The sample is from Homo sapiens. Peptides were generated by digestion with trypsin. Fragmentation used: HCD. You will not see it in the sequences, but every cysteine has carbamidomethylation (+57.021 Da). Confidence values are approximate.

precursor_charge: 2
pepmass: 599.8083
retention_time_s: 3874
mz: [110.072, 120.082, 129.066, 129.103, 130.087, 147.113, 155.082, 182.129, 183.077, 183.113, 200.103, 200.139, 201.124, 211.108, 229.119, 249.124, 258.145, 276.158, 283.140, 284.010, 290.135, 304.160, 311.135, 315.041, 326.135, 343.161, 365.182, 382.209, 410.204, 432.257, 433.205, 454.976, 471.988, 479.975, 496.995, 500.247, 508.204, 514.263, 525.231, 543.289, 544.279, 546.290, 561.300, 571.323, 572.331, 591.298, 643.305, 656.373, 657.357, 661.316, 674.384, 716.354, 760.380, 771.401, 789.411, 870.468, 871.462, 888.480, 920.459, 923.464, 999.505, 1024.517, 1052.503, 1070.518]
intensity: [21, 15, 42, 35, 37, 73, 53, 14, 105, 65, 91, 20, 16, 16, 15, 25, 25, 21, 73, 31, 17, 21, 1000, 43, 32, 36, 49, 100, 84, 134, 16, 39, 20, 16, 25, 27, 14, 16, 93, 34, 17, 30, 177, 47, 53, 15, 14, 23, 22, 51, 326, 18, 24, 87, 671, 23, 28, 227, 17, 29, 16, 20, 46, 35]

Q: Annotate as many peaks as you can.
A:
147.11	y1
276.16	y2
432.26	y3
561.30	y4
674.38	y5
789.41	y6
888.48	y7
183.08	b2
311.14	b3
410.20	b4
525.23	b5
923.46	b8
1052.50	b9
129.10	y1-H2O
130.09	y1-NH3
258.15	y2-H2O
543.29	y4-H2O
544.28	y4-NH3
656.37	y5-H2O
657.36	y5-NH3
771.40	y6-H2O
870.47	y7-H2O
999.51	y8-NH3
508.20	b5-NH3
155.08	a2
283.14	a3
382.21	a4
591.30	precursor-NH3(2+)
200.10	int(AQ)
201.12	int(DL-CO)
229.12	int(DL)
343.16	int(QVD)
514.26	int(DLER)

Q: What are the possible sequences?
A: {"[-17.0265]-QAQVDLEREK": "99%"}

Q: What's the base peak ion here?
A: m/z 311.135, ion b3, the first 3 residues (QAQ), charge 1+.

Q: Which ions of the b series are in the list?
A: b2, b3, b4, b5, b8 and b9.